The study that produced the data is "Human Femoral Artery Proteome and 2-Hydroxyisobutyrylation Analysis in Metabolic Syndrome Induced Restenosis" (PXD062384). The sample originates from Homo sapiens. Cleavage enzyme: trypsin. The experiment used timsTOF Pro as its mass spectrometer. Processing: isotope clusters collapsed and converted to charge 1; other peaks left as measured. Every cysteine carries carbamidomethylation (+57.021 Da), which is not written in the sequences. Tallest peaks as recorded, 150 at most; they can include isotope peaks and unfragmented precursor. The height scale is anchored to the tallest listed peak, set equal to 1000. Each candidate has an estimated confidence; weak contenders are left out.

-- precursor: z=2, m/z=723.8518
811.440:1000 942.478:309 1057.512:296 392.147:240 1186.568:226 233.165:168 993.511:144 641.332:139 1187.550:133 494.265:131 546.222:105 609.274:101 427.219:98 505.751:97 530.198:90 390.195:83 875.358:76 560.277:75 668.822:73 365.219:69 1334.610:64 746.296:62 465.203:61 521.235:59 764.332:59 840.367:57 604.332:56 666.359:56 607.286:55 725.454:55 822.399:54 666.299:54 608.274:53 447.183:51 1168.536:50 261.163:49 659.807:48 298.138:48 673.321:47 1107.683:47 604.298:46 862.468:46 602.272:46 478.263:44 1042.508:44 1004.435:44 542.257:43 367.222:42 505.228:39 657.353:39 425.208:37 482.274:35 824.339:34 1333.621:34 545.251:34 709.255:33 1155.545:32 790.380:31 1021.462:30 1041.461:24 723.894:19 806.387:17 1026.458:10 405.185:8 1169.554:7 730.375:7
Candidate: LFEDMGLFEAFK
ID confidence: 0.99
Chemical formula: C69H99N13O19S; Precursor mass error: -0.7 ppm; Cleavages seen: 8 of 11; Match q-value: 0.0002; Organism: Homo sapiens; Neutral mass: 1445.689 Da; Stretches of unproven order: G6-L7, A10-K12
Annotation: 365.219 = y3, 494.265 = y4, 641.332 = y5, 811.440 = y7, 942.478 = y8, 1057.512 = y9, 1186.568 = y10, 1333.621 = y11, 261.163 = b2, 390.195 = b3, 505.228 = b4, 806.387 = b7, 1168.536 = y10-H2O, 233.165 = a2, 392.147 = int. FED